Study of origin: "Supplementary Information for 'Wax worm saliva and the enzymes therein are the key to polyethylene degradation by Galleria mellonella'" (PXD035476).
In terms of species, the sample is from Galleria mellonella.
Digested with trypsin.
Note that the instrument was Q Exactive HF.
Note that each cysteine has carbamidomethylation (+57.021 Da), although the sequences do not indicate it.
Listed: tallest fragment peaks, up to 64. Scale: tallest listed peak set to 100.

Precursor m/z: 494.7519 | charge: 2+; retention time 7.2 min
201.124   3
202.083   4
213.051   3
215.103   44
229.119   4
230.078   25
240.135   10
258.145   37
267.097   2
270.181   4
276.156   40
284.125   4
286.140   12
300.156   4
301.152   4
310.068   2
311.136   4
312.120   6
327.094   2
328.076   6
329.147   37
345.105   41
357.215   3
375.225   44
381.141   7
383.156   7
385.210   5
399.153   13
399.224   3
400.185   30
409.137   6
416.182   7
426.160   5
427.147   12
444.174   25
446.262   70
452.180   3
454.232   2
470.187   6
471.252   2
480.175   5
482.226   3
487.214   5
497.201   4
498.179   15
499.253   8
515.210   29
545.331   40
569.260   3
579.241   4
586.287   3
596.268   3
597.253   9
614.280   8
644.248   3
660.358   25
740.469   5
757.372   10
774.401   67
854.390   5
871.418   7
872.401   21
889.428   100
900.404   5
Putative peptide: VDNDVAVEK, firm, 99%
Modified residues: none
Chemical formula: C41H69N11O17
Mass error: +2.0 ppm
Explained intensity: 81%
Bond coverage: 7 of 8
Marked peaks: 276.156 -> y2, 375.225 -> y3, 446.262 -> y4, 545.331 -> y5, 660.358 -> y6, 774.401 -> y7, 889.428 -> y8, 215.103 -> b2, 329.147 -> b3, 444.174 -> b4, 614.280 -> b6, 258.145 -> y2-H2O, 357.215 -> y3-H2O, 757.372 -> y7-NH3, 871.418 -> y8-H2O, 872.401 -> y8-NH3, 311.136 -> b3-H2O, 312.120 -> b3-NH3, 426.160 -> b4-H2O, 427.147 -> b4-NH3, 596.268 -> b6-H2O, 597.253 -> b6-NH3, 301.152 -> a3, 586.287 -> a6, 201.124 -> int. VE-CO, 202.083 -> int. DN-CO, 229.119 -> int. VE, 230.078 -> int. DN, 270.181 -> int. VAV, 286.140 -> int. DVA, 300.156 -> int. AVE, 345.105 -> int. DND, 385.210 -> int. DVAV, 399.224 -> int. VAVE, 400.185 -> int. NDVA